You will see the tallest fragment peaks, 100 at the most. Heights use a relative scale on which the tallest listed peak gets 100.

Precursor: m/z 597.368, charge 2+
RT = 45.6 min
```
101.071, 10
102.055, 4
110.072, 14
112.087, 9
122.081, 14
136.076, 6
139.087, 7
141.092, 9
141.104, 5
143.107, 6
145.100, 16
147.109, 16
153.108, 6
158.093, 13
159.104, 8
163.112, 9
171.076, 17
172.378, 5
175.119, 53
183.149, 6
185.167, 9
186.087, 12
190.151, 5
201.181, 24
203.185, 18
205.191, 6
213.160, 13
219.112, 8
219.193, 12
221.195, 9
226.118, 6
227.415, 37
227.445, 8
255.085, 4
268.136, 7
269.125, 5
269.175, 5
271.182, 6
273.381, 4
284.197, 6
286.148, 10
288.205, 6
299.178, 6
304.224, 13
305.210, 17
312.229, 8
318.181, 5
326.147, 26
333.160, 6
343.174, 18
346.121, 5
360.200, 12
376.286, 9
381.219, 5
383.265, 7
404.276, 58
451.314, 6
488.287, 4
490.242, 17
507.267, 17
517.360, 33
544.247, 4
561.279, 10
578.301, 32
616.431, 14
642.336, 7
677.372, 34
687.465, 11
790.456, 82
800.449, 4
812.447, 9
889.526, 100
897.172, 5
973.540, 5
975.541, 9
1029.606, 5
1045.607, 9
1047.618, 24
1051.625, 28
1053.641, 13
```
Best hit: [iTRAQ8plex]-VLVAFGQR
Chance of being right: 0.99
PTMs: an iTRAQ 8-plex tag on the N-terminus; Formula: C48[13C]7H92N15[15N]O13; Monoisotopic mass: 1192.7235 Da; Bonds covered: 6 of 7; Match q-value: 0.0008; Residues whose order the peaks leave open: G6-Q7
Fragment ions:
175.12  y1
360.20  y3
507.27  y4
578.30  y5
677.37  y6
790.46  y7
404.28  b1
517.36  b2
616.43  b3
687.47  b4
158.09  y1-NH3
286.15  y2-NH3
343.17  y3-NH3
490.24  y4-NH3
561.28  y5-NH3
376.29  a1
284.20  internal-LVA
318.18  internal-VAF
101.07  immonium Q
112.09  immonium R-NH3
305.21  intact tag

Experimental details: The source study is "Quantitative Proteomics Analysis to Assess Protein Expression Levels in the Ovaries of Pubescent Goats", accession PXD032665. Organism(s): Capra hircus. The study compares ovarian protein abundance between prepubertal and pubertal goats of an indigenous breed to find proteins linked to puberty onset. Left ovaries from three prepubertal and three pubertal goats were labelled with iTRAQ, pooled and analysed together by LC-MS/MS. The sample: strain: Anhui white goat; material: ovary; itraq mix: prepubertal and pubertal ovaries. The digesting enzyme was trypsin. The instrument was Q Exactive HF.